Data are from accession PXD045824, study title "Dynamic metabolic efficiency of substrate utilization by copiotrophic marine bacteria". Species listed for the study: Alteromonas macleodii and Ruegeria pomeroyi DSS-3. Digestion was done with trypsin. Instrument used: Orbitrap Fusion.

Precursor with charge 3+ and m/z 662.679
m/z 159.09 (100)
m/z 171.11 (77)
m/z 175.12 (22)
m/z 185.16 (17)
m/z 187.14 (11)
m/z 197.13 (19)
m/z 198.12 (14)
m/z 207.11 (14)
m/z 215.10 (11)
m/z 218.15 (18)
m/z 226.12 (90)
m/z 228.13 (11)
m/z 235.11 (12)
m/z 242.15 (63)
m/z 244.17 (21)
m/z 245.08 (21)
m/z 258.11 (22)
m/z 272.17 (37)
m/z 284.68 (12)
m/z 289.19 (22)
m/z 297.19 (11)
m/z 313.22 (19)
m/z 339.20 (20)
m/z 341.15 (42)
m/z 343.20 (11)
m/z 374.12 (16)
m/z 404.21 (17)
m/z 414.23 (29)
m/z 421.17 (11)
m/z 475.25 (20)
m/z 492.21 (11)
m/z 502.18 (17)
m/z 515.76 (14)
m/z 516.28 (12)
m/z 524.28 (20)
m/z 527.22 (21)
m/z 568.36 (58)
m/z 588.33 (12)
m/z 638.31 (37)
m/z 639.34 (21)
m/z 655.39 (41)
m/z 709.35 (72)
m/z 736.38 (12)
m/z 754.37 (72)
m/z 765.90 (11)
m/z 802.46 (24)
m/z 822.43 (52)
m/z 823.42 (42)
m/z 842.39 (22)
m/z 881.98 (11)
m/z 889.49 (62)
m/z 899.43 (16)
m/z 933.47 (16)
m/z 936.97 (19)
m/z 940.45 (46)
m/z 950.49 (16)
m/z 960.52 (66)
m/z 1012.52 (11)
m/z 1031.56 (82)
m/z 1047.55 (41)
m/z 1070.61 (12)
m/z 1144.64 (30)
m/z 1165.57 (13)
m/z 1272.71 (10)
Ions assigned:
y1: 175.12
y2: 272.17
y5: 568.36
y5++: 284.68
y6: 655.39
y7: 802.46
y8: 889.49
y9: 960.52
y10: 1031.56
y11: 1144.64
y12: 1272.71
y14++: 765.90
y18++: 936.97
b2: 171.11
b3: 242.15
b8: 842.39
int. GAV: 228.13
int. PAK: 297.19
int. LAAS: 343.20
int. DEE: 374.12
int. DEEQ: 502.18
Leading candidate: IGAVDEEQLAASFSPAKPR
Confidence: 0.99
Runners-up: none close
Mods: none; Formula: C87H140N24O29; Calculated monoisotopic mass: 1985.0218 Da; Share of listed intensity explained: 38%; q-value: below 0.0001; Precursor neutral mass: 1985.015 Da